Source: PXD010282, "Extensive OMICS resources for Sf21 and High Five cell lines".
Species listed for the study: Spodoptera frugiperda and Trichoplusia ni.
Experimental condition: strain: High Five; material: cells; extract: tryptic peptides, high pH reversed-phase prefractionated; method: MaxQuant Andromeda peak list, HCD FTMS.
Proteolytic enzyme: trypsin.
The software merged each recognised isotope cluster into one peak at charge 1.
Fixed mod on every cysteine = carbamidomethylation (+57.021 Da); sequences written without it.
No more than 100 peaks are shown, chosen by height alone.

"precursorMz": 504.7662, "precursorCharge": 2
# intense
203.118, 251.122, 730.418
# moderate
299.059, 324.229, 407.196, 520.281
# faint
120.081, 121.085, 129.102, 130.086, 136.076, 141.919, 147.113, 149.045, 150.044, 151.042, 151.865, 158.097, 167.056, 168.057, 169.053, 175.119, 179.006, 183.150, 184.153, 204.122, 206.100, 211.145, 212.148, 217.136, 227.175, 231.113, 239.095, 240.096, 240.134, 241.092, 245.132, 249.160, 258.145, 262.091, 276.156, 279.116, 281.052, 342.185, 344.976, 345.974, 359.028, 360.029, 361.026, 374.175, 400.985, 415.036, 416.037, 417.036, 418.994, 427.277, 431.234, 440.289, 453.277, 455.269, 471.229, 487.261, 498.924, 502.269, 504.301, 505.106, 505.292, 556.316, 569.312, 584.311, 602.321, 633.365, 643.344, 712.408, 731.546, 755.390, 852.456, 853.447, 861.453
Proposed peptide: FMPLLMEK - 99%
Formula: C47H77N9O11S2
Monoisotopic mass: 1007.5184 Da
Neutral mass: 1007.518 Da
Order taken from the database: none
Peak assignments:
- y1, 147.113
- y2, 276.156
- y3, 407.196
- y4, 520.281
- y5, 633.365
- y6, 730.418
- y7, 861.453
- y7(2+), 431.234
- b2, 279.116
- y1-H2O, 129.102
- y1-NH3, 130.086
- y2-H2O, 258.145
- y4-H2O, 502.269
- y6-H2O, 712.408
- a2, 251.122
- int(PL-CO), 183.150
- int(PL), 211.145
- int(LM-CO), 217.136
- int(LL), 227.175
- int(LM), 245.132
- int(PLL), 324.229
- int(MPL), 342.185
- int(LME), 374.175
- int(MPLL), 455.269
- int(LLME), 487.261
- int(PLLME), 584.311
- F immonium, 120.081
- F immonium 13C, 121.085
- int(PL-CO) 13C, 184.153
- int(PL) 13C, 212.148